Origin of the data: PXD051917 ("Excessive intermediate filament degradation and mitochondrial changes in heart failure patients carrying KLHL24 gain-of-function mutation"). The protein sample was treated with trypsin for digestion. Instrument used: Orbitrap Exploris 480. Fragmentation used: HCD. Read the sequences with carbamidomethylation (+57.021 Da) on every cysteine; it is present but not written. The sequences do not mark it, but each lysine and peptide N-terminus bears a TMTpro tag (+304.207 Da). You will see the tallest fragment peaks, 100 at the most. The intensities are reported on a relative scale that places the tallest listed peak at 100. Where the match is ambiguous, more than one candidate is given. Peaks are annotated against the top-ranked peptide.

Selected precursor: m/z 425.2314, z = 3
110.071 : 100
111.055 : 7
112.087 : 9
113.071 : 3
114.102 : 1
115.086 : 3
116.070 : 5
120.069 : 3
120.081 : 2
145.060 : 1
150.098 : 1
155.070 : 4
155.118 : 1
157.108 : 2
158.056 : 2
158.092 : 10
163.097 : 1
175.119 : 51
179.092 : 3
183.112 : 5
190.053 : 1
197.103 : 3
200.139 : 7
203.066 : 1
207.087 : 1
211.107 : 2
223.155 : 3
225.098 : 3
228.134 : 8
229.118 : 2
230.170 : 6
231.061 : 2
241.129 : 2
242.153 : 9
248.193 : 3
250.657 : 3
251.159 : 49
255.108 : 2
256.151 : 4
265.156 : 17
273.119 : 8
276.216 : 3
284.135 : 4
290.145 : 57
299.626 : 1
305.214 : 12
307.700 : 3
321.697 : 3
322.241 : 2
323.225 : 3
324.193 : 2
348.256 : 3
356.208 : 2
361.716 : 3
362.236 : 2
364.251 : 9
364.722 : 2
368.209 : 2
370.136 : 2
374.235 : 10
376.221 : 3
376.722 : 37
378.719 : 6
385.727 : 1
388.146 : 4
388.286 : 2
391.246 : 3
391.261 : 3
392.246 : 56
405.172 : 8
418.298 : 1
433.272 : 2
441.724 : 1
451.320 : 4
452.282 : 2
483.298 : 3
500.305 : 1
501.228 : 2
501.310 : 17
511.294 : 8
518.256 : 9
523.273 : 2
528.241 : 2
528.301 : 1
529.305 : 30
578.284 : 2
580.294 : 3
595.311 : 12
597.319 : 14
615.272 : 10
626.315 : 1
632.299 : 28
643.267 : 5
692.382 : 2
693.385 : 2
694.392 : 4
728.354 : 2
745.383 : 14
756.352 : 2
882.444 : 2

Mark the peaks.
110.071 → H immonium
112.087 → R-NH3 immonium
157.108 → y1-H2O
158.092 → y1-NH3
175.119 → y1
200.139 → internal LN-CO
203.066 → internal DD-CO
228.134 → internal LN
229.118 → internal LD
231.061 → internal DD
256.151 → b2-H2O²⁺
265.156 → b2²⁺
273.119 → y2-NH3
290.145 → y2
305.214 → intact tag
321.697 → b3²⁺
364.251 → a1
378.719 → b4²⁺
388.146 → y3-NH3
392.246 → b1
405.172 → y3
441.724 → y7²⁺
501.228 → y4-NH3
501.310 → a2
511.294 → b2-H2O
518.256 → y4
529.305 → b2
615.272 → y5-NH3
632.299 → y5
728.354 → y6-NH3
745.383 → y6
882.444 → y7

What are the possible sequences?
SHLNLDDR
ID confidence: almost certain
Competing matches: nothing close

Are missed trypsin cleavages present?
No missed sites.